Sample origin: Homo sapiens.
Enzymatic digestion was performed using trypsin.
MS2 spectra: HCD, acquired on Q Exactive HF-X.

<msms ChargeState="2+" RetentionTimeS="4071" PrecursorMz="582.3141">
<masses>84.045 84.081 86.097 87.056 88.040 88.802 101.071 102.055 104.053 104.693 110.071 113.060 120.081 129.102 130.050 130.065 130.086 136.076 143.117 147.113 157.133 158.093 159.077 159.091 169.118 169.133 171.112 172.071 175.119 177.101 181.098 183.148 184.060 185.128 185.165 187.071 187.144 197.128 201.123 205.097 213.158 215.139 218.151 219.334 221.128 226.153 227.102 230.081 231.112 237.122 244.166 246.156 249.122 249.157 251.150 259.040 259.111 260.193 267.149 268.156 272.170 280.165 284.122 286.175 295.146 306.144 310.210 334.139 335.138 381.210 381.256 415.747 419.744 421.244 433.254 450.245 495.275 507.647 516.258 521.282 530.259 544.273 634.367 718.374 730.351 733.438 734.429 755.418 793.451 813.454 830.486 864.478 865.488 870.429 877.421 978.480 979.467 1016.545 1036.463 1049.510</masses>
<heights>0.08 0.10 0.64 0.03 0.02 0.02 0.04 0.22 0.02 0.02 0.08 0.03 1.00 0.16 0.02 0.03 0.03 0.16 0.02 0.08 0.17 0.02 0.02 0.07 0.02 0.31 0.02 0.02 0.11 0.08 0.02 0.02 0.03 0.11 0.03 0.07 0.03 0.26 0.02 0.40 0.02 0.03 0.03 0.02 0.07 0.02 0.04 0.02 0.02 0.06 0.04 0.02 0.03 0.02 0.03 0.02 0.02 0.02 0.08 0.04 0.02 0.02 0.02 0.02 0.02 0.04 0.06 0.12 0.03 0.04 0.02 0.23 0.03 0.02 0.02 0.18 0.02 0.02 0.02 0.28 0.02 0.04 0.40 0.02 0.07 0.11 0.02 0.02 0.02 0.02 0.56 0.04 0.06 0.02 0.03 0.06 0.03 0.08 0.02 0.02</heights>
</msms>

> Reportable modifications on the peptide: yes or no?
Modifications to report: none.

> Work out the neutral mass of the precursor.
Multiplying (m/z − 1.00728) by 2 gives a neutral mass of 1162.614 Da.

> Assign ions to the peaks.
- 84.045: imm. E-H2O
- 86.097: imm. L/I
- 102.055: imm. E
- 120.081: imm. F
- 157.133: internal LA-CO
- 158.093: y1-NH3
- 159.077: internal GE-CO
- 169.133: internal PV-CO
- 175.119: y1
- 177.101: a2
- 185.128: internal LA
- 185.165: internal VL-CO
- 187.071: internal GE
- 197.128: internal PV
- 205.097: b2
- 213.158: internal VL
- 227.102: internal EP
- 246.156: y2
- 284.122: internal GEP
- 306.144: a3
- 310.210: internal PVL
- 334.139: b3
- 415.747: y8++
- 450.245: y4
- 521.282: y5
- 530.259: b5
- 634.367: y6
- 733.438: y7
- 813.454: y8-NH3
- 830.486: y8
- 1016.545: y10

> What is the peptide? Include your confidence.
FGEPVLAGFAR (confidence 0.99)

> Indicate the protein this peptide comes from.
Phosphoribosylformylglycinamidine synthase (PFAS, O15067), residues 396 to 406.

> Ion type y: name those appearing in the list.
y1, y2, y4, y5, y6, y7, y8 and y10.

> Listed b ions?
b2, b3 and b5.